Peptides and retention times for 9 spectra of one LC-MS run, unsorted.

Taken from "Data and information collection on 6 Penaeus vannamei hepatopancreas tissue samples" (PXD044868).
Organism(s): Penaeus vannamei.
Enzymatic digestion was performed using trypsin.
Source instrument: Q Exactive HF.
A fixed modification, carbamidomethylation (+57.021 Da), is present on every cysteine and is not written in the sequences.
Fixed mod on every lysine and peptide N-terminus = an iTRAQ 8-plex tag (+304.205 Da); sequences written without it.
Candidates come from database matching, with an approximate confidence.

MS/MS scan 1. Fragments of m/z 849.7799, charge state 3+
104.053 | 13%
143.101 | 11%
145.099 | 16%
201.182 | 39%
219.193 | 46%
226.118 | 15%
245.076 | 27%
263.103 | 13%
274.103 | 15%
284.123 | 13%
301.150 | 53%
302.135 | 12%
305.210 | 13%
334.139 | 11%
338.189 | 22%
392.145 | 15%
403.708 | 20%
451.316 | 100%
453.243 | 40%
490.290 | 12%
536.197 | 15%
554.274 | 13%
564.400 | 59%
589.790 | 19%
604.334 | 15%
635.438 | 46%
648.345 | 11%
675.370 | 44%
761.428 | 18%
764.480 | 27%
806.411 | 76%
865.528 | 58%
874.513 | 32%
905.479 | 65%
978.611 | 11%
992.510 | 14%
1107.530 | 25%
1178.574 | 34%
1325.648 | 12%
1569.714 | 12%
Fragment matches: [(104.053, "imm. M"), (245.076, "int DE"), (263.103, "int FD"), (274.103, "int SDA"), (284.123, "int VSD-H2O"), (302.135, "int VSD"), (305.210, "cleaved tag"), (334.139, "int DAF"), (392.145, "int FDE"), (451.316, "y1"), (490.290, "b2"), (564.400, "y2"), (604.334, "b3"), (635.438, "y3"), (675.370, "b4"), (764.480, "y4"), (806.411, "b5"), (865.528, "y5"), (905.479, "b6"), (978.611, "y6"), (992.510, "b7"), (1107.530, "b8"), (1178.574, "b9"), (1325.648, "b10"), (1569.714, "b12")]
Call: GQNAMVSDAFDEITEALK, probability 0.99
RT (min): 56.0

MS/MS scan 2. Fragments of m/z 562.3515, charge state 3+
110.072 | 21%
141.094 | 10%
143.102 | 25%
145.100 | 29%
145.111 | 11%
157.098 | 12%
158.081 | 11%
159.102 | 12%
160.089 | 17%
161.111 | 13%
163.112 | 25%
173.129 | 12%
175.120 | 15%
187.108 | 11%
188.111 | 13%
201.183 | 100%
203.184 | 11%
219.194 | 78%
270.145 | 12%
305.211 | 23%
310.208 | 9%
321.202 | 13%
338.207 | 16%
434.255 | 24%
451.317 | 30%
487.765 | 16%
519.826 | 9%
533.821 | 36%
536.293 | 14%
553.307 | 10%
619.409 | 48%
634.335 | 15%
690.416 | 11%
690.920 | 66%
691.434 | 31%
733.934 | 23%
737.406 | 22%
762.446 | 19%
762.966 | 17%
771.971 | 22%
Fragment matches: [(305.211, "cleaved tag"), (310.208, "y3++"), (434.255, "b1"), (451.317, "y1"), (533.821, "b4++"), (619.409, "y3"), (634.335, "b3")]
Call: EEAKPAK, probability 0.90
RT (min): 18.2

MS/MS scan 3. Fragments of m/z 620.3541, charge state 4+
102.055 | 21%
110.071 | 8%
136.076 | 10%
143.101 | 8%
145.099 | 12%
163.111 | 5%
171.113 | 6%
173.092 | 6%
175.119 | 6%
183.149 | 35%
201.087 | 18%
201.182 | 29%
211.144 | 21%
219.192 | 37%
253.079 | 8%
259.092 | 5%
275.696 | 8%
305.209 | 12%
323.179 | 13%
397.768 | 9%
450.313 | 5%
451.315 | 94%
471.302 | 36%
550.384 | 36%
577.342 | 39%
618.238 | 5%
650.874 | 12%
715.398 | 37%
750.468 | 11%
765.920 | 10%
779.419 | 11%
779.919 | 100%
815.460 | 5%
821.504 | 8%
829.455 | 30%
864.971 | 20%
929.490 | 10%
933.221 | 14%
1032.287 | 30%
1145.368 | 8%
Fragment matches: [(102.055, "imm. E"), (171.113, "int VA"), (173.092, "int AE-CO"), (201.087, "int AE"), (259.092, "int EE"), (275.696, "y2++"), (305.209, "cleaved tag"), (397.768, "b2++"), (451.315, "y1"), (471.302, "b3++"), (550.384, "y2"), (577.342, "b5++"), (618.238, "int PDFEE"), (650.874, "b6++"), (715.398, "b7++"), (750.468, "y4"), (779.919, "b8++"), (821.504, "y5"), (829.455, "b9++"), (864.971, "b10++"), (929.490, "b11++")]
Call: GKFPDFEEVAEAVK, probability 0.99
RT (min): 48.3

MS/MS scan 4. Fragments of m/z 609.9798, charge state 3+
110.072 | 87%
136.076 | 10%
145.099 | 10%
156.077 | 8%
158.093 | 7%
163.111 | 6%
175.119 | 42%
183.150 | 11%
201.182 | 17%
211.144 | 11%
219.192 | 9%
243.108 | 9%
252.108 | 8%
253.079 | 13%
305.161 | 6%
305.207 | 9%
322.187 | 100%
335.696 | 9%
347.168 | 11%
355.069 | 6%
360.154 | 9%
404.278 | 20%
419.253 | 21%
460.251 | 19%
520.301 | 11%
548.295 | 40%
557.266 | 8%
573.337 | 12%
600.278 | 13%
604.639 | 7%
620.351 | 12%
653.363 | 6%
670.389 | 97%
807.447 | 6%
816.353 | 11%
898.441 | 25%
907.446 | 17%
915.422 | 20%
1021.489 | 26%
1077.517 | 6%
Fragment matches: [(110.072, "imm. H"), (158.093, "y1-NH3"), (175.119, "y1"), (183.150, "int PL-CO"), (211.144, "int PL"), (252.108, "int NH"), (335.696, "y6++"), (347.168, "y3"), (360.154, "int PFD"), (419.253, "b1"), (460.251, "y4"), (520.301, "a2"), (548.295, "b2"), (573.337, "y5"), (653.363, "y6-NH3"), (670.389, "y6"), (807.447, "y7"), (907.446, "b5"), (1021.489, "b6")]
Call: NEPFDNHPLLGDR, probability 0.99
RT (min): 33.9

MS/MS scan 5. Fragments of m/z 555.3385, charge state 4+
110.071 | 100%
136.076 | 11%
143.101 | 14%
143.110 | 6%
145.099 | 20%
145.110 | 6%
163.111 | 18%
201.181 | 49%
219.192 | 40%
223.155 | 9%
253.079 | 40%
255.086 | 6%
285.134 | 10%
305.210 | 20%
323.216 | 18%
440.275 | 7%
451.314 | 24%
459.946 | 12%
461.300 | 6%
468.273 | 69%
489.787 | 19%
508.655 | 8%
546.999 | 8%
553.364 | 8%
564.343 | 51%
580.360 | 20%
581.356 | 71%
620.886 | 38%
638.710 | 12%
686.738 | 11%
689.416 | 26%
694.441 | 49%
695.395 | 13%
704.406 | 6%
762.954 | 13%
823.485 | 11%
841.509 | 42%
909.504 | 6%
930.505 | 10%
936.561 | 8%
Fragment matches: [(110.071, "imm. H"), (136.076, "imm. Y"), (285.134, "int FH"), (305.210, "cleaved tag"), (440.275, "a1"), (451.314, "y1"), (459.946, "y6+++"), (468.273, "b1"), (489.787, "b5++"), (508.655, "b7+++"), (546.999, "b8+++"), (553.364, "a2"), (564.343, "y4++"), (580.360, "y2"), (581.356, "b2"), (620.886, "y5++"), (689.416, "y6++"), (694.441, "b3"), (695.395, "y3"), (762.954, "y7++"), (841.509, "b4")]
Call: YIIFHIKDEK, probability 0.99
RT (min): 41.4

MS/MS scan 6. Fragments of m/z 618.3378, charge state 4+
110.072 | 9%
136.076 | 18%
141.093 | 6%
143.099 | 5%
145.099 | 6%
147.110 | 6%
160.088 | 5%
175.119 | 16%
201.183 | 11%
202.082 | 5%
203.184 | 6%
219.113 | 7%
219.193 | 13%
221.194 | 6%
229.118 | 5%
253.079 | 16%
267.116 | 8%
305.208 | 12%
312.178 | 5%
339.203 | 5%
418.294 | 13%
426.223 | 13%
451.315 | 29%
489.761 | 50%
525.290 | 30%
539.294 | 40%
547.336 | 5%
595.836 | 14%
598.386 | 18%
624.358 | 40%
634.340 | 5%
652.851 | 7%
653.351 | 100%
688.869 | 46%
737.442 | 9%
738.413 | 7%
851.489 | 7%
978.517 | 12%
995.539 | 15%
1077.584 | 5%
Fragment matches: [(110.072, "imm. H"), (175.119, "y1"), (202.082, "int SN"), (229.118, "int LD"), (312.178, "y2"), (426.223, "y3"), (489.761, "b6++"), (525.290, "y4"), (539.294, "b7++"), (595.836, "b8++"), (624.358, "y5"), (653.351, "b9++"), (688.869, "b10++"), (737.442, "y6"), (851.489, "y7"), (978.517, "b6"), (995.539, "y9"), (1077.584, "b7")]
Call: RTDSVDVLDAVGSNIVVNHR, probability 0.99
RT (min): 42.5

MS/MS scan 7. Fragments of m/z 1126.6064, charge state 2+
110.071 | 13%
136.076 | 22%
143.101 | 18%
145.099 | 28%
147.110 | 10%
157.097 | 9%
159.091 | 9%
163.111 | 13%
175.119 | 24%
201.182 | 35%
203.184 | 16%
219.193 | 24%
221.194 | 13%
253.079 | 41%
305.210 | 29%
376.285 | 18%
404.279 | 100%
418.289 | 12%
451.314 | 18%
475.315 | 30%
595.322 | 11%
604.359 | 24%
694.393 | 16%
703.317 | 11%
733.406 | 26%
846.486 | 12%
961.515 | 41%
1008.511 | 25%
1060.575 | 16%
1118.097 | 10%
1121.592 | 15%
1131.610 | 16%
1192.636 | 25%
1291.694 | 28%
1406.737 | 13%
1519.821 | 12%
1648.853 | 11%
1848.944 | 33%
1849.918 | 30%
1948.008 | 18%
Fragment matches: [(136.076, "imm. Y"), (157.097, "int VG"), (175.119, "y1"), (376.285, "a1"), (404.279, "b1"), (475.315, "b2"), (595.322, "y5"), (604.359, "b3"), (694.393, "y6"), (733.406, "b4"), (846.486, "b5"), (961.515, "b6"), (1008.511, "y9"), (1060.575, "b7"), (1118.097, "precursor-NH3++"), (1121.592, "y10"), (1131.610, "b8"), (1192.636, "y11"), (1291.694, "y12"), (1406.737, "y13"), (1519.821, "y14"), (1648.853, "y15"), (1848.944, "y17"), (1948.008, "b16-NH3")]
Call: VAEELDVALGQEVGYSIR, probability 0.99
RT (min): 55.3

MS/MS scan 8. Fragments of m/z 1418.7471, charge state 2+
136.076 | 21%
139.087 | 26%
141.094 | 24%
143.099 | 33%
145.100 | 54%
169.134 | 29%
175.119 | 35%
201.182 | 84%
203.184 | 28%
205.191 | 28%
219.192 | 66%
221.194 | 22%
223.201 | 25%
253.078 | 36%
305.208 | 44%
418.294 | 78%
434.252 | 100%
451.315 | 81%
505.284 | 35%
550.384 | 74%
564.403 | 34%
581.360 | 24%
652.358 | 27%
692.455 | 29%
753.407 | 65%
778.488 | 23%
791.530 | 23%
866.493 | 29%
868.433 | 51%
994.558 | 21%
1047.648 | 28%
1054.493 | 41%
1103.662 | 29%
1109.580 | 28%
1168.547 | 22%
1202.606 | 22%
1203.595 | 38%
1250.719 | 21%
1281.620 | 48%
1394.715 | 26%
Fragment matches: [(434.252, "b1"), (451.315, "y1"), (505.284, "b2"), (550.384, "y2"), (652.358, "b3"), (753.407, "b4"), (778.488, "y4"), (868.433, "b5"), (1054.493, "b7"), (1103.662, "y7"), (1168.547, "b8"), (1250.719, "y8")]
Call: EAFTDADNFGITFPIDLDVK, probability 0.99
RT (min): 55.9

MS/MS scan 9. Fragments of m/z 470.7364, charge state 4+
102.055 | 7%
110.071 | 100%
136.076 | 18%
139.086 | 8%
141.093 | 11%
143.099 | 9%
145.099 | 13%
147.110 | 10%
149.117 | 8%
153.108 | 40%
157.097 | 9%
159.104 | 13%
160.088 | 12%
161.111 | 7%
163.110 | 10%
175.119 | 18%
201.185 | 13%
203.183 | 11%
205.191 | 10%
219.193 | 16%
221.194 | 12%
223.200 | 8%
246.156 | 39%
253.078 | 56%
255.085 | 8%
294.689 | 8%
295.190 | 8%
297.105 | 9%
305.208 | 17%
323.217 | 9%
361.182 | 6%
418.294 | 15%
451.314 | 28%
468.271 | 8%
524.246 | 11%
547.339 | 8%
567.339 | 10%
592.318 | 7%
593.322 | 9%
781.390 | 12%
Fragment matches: [(102.055, "imm. E"), (110.071, "imm. H"), (136.076, "imm. Y"), (175.119, "y1"), (246.156, "y2"), (361.182, "y3"), (418.294, "b1"), (524.246, "y4"), (547.339, "b2")]
Call: IEFDHTTAHYDAR, probability 0.99
RT (min): 28.0